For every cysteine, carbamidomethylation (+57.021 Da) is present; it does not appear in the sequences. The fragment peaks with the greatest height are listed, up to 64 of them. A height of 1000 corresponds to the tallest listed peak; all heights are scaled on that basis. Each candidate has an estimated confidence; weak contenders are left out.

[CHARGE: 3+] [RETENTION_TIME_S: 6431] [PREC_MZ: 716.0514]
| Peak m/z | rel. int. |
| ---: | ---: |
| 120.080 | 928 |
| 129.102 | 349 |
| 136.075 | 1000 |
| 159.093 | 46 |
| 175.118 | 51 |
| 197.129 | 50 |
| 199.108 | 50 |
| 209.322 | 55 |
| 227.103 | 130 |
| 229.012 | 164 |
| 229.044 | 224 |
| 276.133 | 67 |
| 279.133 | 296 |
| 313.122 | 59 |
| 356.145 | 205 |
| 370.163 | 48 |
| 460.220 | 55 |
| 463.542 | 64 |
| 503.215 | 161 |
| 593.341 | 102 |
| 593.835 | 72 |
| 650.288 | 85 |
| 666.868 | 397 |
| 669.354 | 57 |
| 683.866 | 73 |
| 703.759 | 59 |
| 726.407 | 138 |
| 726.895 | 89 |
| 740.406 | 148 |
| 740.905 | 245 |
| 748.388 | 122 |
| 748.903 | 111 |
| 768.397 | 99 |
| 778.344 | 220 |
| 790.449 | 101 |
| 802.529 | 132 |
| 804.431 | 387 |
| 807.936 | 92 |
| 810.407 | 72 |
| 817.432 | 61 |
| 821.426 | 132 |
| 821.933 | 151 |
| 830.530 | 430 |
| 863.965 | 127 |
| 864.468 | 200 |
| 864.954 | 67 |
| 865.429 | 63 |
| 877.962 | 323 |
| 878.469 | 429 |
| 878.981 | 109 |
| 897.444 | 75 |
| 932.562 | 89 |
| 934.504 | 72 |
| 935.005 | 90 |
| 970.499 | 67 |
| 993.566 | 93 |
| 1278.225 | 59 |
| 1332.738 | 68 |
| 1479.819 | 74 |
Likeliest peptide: KVRYGLIPEEFFQFLYP
Assignment confidence: 0.90
Mods: none
Theoretical neutral mass: 2145.1299 Da
Cleavages seen: 7 of 16
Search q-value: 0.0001
Protein match: ATP synthase peripheral stalk subunit b, mitochondrial (ATP5PB, P24539)
Position in protein: 53-69
Species: Homo sapiens
Neutral mass: 2145.132 Da
Stretches of unproven order: K1-I7, P8-E10, Y16-P17
Identified fragments:
m/z 279.133: y2 +YP
m/z 830.530: b7
m/z 593.341: b10^2 +PEE
m/z 1332.738: b11 +F
m/z 666.868: b11^2
m/z 1479.819: b12 +F
m/z 740.406: b12^2
m/z 804.431: b13^2 +Q
m/z 877.962: b14^2 +F
m/z 934.504: b15^2 +L
m/z 802.529: a7
m/z 199.108: PE-28 internal
m/z 227.103: PE internal
m/z 276.133: FQ internal
m/z 356.145: PEE internal
m/z 503.215: PEEF internal
m/z 778.344: PEEFFQ internal
m/z 120.080: Imm-F
m/z 136.075: Imm-Y
m/z 740.905: b12^2 13C
m/z 878.469: b14^2 13C
m/z 935.005: b15^2 13C

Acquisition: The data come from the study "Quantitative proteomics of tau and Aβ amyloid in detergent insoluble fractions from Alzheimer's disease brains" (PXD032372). The specimen is from Homo sapiens. Experimental condition: material: frontal cortex; clinical group: Alzheimer's disease. Enzyme: Lys-N. Measured on Orbitrap Eclipse (HCD).